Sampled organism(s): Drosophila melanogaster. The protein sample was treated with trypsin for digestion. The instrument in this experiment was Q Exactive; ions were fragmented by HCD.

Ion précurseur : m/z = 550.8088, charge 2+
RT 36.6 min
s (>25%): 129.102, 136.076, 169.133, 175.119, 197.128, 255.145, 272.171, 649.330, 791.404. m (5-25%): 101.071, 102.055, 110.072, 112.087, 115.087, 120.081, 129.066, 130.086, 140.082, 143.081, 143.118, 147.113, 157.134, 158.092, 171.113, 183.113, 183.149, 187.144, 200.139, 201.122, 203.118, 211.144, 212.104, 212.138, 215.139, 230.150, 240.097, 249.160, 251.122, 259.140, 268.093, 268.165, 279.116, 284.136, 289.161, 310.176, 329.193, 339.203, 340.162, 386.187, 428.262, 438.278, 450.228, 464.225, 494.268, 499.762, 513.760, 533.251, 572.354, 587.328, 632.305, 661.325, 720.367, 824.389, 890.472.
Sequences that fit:
  LPVAAPNQYK - firm, 99%
Modified residues: none | Calculated monoisotopic mass: 1099.6026 Da | Intensity explained: 36% | Cleavages seen: 7 of 9 | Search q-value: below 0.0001 | Species: Drosophila melanogaster
Fragment matches:
ion	m/z
imm Y	136.076
y7	791.404
y5	649.330
y1-H2O	129.102
b2	211.144
y1	147.113
a2	183.149
y6	720.367
y8	890.472
internal-PVA	268.165
imm Q	101.071
internal-PNQ	340.162
y1-NH3	130.086
internal-PVAA	339.203
y9^2	494.268
y2	310.176
y5-NH3	632.305